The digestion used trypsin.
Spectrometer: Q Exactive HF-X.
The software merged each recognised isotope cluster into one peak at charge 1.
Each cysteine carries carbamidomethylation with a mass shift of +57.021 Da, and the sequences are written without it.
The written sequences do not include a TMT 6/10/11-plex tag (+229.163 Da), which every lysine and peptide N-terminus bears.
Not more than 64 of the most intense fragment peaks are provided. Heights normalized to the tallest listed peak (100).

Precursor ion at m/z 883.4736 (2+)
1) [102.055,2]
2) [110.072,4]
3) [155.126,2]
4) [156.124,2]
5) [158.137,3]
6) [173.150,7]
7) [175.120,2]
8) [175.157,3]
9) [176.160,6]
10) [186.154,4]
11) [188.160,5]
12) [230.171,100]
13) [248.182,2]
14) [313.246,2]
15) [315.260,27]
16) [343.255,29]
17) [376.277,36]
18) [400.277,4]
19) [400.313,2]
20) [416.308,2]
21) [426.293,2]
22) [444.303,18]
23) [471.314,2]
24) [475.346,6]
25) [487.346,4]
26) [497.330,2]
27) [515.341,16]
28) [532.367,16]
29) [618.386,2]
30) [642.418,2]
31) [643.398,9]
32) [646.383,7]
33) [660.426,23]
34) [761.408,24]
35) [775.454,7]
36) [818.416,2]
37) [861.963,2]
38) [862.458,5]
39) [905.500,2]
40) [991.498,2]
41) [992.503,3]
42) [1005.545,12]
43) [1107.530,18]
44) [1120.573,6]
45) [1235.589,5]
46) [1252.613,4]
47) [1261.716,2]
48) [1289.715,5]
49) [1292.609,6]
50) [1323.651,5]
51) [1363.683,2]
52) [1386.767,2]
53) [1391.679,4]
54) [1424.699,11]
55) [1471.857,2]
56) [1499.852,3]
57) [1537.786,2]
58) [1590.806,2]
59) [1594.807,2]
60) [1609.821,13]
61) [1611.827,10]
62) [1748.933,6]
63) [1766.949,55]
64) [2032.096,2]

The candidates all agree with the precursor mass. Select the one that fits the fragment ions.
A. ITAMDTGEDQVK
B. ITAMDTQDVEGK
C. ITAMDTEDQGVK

C, namely ITAMDTEDQGVK.

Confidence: confident
Explained peaks:
102.055  E immonium
230.171  tag ion
315.260  a(1)
343.255  b(1)
376.277  y(1)
416.308  a(2)
426.293  b(2)-H2O
444.303  b(2)
475.346  y(2)
487.346  a(3)
497.330  b(3)-H2O
515.341  b(3)
532.367  y(3)
618.386  a(4)
642.418  y(4)-H2O
643.398  y(4)-NH3
646.383  b(4)
660.426  y(4)
761.408  b(5)
775.454  y(5)
862.458  b(6)
991.498  b(7)
1005.545  y(7)
1120.573  y(8)